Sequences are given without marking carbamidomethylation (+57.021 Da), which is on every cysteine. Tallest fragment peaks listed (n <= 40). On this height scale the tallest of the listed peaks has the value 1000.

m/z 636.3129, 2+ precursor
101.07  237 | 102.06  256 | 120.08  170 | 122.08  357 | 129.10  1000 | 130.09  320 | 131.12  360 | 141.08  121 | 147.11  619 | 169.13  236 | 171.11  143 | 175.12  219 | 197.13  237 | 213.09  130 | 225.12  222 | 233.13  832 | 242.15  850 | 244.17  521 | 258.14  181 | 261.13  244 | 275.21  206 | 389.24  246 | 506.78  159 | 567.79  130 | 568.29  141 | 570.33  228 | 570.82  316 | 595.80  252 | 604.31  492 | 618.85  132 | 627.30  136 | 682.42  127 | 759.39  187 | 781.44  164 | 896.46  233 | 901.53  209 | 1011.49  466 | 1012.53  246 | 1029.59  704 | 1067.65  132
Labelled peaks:
102.06 → imm(E)
129.10 → y1-H2O
130.09 → y1-NH3
147.11 → y1
197.13 → b2-CH4SO
233.13 → a2
258.14 → y2-H2O
261.13 → b2
389.24 → y3
604.31 → parent-CH4SO^2
627.30 → parent-H2O^2
781.44 → y6
896.46 → y7
1011.49 → y8
Likeliest peptide: M[Oxidation]LDDTYKLEK
How sure: 0.99
Modified residues: oxidation on M1 | Error: -0.2 ppm | Explained intensity: 45% | Bond coverage: 5 of 9

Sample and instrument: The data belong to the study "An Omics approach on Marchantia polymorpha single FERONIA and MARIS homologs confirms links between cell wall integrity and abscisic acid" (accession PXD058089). The material is from Marchantia polymorpha. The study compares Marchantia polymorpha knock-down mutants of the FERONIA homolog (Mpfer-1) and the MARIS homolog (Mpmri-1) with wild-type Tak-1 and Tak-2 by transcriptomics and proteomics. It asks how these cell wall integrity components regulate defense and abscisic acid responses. Conditions of this sample: run type: fraction series; material: thallus with rhizoids; pooled conditions: Tak-1, Tak-2, Mpfer-1, Mpmri-1; extract: strong cation exchange fractionation; fraction: SCX fraction 6. Proteins were proteolysed with trypsin. Instrument: Q Exactive Plus; fragmentation: HCD.